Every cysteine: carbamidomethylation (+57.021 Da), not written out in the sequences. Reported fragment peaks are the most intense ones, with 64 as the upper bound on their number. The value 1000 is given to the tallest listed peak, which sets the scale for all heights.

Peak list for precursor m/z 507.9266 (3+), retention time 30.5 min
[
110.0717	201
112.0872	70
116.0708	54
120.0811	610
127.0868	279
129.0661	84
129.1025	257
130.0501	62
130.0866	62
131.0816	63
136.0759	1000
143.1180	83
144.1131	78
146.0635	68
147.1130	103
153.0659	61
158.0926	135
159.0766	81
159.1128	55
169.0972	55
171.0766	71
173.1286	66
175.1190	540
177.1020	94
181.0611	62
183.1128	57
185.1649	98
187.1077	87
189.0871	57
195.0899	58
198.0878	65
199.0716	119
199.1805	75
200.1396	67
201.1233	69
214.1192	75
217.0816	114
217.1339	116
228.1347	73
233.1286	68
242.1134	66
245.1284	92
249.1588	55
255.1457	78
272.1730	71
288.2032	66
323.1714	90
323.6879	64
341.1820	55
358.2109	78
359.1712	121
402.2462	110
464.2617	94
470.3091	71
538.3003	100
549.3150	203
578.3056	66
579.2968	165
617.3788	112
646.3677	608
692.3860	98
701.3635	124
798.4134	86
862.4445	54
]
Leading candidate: K(+43.01)SVSSQSEPFNLR 50%; (+43.01)-KSVSSQSEPFNLR 30%; none of these 20%
Measured neutral mass: 1520.758 Da
Identified fragments (best match): imm(R-NH3) 112.0872, imm(F) 120.0811, a1 144.1131, y1-NH3 158.0926, y1 175.1190, b4-H2O++ 214.1192, b2-NH3 242.1134, y2 288.2032, y5++ 323.6879, b3-NH3 341.1820, b3 358.2109, internal-PFN 359.1712, y3 402.2462, y4 549.3150, y5 646.3677, y7 862.4445

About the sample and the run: The protease used was trypsin. Spectra were acquired by HCD fragmentation.